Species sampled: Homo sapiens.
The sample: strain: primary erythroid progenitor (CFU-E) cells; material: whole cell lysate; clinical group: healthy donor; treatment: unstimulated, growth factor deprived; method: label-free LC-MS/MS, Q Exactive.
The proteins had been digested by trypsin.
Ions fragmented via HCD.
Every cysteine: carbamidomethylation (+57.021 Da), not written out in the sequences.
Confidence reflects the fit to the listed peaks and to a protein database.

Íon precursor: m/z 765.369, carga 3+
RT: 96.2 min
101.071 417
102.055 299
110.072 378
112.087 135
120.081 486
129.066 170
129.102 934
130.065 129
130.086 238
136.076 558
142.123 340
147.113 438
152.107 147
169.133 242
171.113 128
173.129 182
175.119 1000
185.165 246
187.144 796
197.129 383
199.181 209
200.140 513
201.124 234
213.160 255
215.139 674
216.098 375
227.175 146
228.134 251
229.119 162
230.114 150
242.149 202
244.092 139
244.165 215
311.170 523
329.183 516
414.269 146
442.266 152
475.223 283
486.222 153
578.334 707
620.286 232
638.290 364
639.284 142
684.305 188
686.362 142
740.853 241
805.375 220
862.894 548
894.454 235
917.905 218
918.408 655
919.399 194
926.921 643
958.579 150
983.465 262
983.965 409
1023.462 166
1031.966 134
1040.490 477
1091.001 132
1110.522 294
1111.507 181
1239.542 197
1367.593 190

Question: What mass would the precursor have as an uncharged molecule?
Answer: Result 2293.085 Da; calc: (m/z − 1.00728) × 3.

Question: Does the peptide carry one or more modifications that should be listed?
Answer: Nope.

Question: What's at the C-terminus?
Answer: Residue: arginine (R).

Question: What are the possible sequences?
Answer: LTNLQDELQESEQKYNADR - very high

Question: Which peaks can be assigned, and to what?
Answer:
Q immonium	101.07
E immonium	102.06
R-NH3 immonium	112.09
Y immonium	136.08
y1	175.12
a2	187.14
b2-H2O	197.13
int NL-CO	200.14
b2	215.14
int TN	216.10
int NL	228.13
int LQ	242.15
int QD	244.09
b3-H2O	311.17
b3	329.18
a4	414.27
b4	442.27
y4	475.22
int LQDE	486.22
y10^2	620.29
y5	638.29
y11^2	684.31
y12^2	740.85
y13^2	805.38
y14^2	862.89
y7	894.45
y15-H2O^2	917.91
y15-NH3^2	918.41
y15^2	926.92
y16^2	983.47
y16^2 iso1	983.97
y17-NH3^2	1031.97
y17^2	1040.49
y18^2	1091.00
y9	1110.52
y10	1239.54
y11	1367.59

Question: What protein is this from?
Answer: Kinesin-like protein KIF20B (KIF20B, Q96Q89), residues 1441 to 1459.